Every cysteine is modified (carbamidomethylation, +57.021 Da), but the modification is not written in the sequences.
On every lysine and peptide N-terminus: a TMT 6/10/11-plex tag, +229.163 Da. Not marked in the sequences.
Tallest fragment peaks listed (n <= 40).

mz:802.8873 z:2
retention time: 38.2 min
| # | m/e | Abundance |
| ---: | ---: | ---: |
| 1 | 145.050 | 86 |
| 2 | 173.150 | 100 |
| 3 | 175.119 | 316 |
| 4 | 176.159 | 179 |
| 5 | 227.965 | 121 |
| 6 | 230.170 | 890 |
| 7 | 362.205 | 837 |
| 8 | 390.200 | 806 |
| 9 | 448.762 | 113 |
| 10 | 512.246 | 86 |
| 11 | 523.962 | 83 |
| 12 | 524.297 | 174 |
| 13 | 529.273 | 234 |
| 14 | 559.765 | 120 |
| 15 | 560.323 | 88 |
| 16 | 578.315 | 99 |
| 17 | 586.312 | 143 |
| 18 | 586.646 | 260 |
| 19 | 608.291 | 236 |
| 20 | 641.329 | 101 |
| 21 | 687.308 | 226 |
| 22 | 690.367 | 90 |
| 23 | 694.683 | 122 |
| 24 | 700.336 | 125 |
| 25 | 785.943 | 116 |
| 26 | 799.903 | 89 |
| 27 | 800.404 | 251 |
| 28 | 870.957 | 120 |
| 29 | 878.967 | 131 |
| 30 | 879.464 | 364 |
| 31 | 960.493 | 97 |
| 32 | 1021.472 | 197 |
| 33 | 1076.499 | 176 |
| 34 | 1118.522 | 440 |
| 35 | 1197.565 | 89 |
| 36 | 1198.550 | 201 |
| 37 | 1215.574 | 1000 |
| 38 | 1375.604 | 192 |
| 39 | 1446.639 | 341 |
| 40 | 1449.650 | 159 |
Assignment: CPPGYTGNPQER
Match probability: 0.99
Modifications: only the fixed ones
Formula: C65[13C]4H106N19[15N]O22S
Precursor error: -1.0 ppm
Bond coverage: 7 of 11
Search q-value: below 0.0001
Organism: Drosophila melanogaster
Measured neutral mass: 1603.760 Da
Stretches of unproven order: Y5-T6, G7-N8, P9-E11
Interpreted peaks:
ion	m/z
y1	175.119
tag ion	230.170
a1	362.205
b1	390.200
y4-NH3	512.246
y4	529.273
y10++	559.765
y11++	608.291
b4	641.329
y6	700.336
y9	1021.472
b8	1076.499
y10	1118.522
y11-H2O	1197.565
y11-NH3	1198.550
y11	1215.574

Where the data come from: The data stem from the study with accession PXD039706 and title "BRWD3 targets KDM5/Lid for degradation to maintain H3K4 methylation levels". The sample comes from Drosophila melanogaster. Digestion of the proteins employed trypsin. MS instrument: Orbitrap Fusion | fragmentation: HCD.